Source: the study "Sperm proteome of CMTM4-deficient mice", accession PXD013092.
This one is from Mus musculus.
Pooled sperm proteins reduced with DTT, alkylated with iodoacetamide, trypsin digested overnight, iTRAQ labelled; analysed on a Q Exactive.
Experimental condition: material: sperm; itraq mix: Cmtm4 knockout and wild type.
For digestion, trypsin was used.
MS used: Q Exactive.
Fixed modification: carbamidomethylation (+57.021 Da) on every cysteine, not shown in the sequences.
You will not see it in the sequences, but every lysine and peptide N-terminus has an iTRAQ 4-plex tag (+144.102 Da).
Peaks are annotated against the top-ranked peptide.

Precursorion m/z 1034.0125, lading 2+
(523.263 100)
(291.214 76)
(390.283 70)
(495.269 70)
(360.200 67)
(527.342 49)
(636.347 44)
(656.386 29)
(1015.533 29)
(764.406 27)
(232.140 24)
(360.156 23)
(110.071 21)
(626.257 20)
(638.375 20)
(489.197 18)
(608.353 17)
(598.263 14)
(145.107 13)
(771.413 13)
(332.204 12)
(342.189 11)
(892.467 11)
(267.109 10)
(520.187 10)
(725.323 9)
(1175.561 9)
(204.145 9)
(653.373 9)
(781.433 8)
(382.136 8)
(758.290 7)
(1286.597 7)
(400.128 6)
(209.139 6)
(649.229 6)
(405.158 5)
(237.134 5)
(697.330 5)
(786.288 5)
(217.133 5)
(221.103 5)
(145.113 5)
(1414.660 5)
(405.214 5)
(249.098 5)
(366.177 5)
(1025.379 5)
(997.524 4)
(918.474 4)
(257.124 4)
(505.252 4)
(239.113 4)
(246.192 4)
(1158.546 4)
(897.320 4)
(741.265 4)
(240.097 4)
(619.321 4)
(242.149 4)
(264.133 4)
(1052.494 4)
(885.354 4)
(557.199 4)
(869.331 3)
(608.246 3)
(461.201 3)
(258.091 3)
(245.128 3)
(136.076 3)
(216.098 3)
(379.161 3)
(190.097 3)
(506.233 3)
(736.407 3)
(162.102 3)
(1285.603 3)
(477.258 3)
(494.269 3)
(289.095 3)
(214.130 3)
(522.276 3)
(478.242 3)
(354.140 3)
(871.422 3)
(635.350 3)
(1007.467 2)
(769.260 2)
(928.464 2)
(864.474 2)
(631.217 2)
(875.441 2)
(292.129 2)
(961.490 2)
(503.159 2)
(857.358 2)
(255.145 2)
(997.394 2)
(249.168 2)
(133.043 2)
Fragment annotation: y1 291.214, y2 390.283, y3 527.342, y4 656.386, y5 771.413, y6 918.474, y7 1015.533, y8 1175.561, b1 232.140, b2 360.200, b3 523.263, b4 636.347, b5 764.406, b6 892.467, b7 1052.494, y4-H2O 638.375, y7-H2O 997.524, y8-NH3 1158.546, y9-H2O 1285.603, y9-NH3 1286.597, y10-NH3 1414.660, b2-H2O 342.189, b3-H2O 505.252, b3-NH3 506.233, b4-NH3 619.321, b6-NH3 875.441, a1 204.145, a2 332.204, a3 495.269, a4 608.353, a5 736.407, a6 864.474, internal HV-CO 209.139, internal PF-CO 217.133, internal HV 237.134, internal EH-CO 239.113, internal LQ 242.149, internal PF 245.128, internal EH-H2O 249.098, internal QQ 257.124, internal CP 258.091, internal QY-CO 264.133, internal EH 267.109, internal QC 289.095, internal QY 292.129, internal PFD 360.156, internal EHV 366.177, internal DEH 382.136, internal CPF 405.158, internal QYL 405.214, internal PFDE 489.197, internal CPFD 520.187, internal PFDEH 626.257, internal PFDEHV 725.323, imm H 110.071, imm C(cam) 133.043, imm Y 136.076
Proposed peptides:
  SQYLQQCPFDEHVK, probability 0.99
Molecular formula: C86[13C]6H139N23[15N]2O27S | Theoretical neutral mass: 2066.0135 Da | Intensity explained: 84% | Cleavages seen: 13 of 13 | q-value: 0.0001 | Protein match: Albumin (ALB, P02769) | Residues: 52-65 | Precursor neutral mass: 2066.010 Da | Cleavage: one end was not made by the enzyme